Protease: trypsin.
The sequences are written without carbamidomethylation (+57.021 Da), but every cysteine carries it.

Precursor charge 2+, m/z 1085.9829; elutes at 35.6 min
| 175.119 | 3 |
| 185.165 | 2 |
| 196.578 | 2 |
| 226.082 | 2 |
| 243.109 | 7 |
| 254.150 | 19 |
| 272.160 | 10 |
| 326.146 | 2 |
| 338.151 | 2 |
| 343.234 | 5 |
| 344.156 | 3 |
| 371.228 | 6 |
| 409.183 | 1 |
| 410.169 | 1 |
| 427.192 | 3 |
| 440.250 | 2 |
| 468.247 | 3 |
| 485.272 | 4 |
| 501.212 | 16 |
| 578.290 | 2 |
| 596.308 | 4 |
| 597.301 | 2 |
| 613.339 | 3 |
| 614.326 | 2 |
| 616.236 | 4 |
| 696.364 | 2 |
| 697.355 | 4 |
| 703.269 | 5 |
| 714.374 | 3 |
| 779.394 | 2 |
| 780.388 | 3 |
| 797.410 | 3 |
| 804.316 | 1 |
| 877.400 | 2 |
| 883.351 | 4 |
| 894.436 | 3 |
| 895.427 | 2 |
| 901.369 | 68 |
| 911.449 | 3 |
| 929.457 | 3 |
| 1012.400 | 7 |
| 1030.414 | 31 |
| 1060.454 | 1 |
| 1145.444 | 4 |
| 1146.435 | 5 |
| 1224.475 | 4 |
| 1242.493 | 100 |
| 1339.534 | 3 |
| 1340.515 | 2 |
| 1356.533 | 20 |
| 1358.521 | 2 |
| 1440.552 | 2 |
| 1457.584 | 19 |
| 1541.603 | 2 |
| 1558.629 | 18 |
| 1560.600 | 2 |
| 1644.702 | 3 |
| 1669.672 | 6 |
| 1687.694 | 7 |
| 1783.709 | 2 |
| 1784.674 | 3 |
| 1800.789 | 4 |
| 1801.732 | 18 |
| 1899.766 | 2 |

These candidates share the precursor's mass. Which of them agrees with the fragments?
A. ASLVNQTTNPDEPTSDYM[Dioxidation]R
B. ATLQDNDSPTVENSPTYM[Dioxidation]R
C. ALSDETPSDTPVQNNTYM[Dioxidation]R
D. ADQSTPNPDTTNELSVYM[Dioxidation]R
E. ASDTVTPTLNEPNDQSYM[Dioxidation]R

A
Matched fragment ions of the b and y series: 19 for A, 3 for B, 5 for C, 4 for D and 3 for E.

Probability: 0.90
Fragment annotation: y1 175.119; int(NQ) 243.109; b3-H2O 254.150; b3 272.160; int(NQT-H2O) 326.146; y2 338.151; a4 343.234; int(NQT) 344.156; b4 371.228; b5-NH3 468.247; b5 485.272; y3 501.212; b6-NH3 596.308; b6 613.339; y4 616.236; b7-H2O 696.364; b7-NH3 697.355; y5 703.269; b7 714.374; b8-H2O 797.410; y6 804.316; y7-H2O 883.351; y7 901.369; b9-H2O 911.449; b9 929.457; y8-H2O 1012.400; y8 1030.414; y9 1145.444; y10-H2O 1224.475; y10 1242.493; y11 1356.533; y12-NH3 1440.552; y12 1457.584; y13-NH3 1541.603; y13 1558.629; y14-NH3 1669.672; y15-NH3 1783.709